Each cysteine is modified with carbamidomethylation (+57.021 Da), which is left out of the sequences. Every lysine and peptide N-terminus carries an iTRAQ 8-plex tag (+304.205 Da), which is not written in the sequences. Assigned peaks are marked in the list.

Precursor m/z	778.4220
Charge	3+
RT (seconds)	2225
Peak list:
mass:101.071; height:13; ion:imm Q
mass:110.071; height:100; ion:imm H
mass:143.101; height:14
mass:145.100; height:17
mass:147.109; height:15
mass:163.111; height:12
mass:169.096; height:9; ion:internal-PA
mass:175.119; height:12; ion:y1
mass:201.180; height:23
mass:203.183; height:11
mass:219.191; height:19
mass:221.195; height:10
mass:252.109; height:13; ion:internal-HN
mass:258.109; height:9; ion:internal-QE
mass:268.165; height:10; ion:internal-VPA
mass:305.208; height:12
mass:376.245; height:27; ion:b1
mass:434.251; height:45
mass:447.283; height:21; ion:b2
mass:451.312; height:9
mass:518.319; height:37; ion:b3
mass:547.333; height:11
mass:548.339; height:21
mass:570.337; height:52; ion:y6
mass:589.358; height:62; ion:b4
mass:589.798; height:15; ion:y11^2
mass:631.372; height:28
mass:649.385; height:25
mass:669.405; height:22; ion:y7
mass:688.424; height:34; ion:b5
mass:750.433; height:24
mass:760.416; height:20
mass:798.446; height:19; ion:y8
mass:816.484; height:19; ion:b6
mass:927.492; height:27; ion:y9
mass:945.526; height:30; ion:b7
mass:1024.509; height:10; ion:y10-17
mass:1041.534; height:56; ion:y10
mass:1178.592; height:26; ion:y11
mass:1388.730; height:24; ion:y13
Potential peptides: {"AAAAVQEPLHNEEVPAVAGR": "secure, 99%"}
Elemental formula: C94[13C]7H165N30[15N]O32
Matched intensity: 67%
Bonds covered: 14 of 19

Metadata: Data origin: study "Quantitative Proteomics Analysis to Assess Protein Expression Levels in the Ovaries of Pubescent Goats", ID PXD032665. Taxonomy: Capra hircus. Digestion: trypsin. Measurements were performed with Q Exactive HF as the instrument.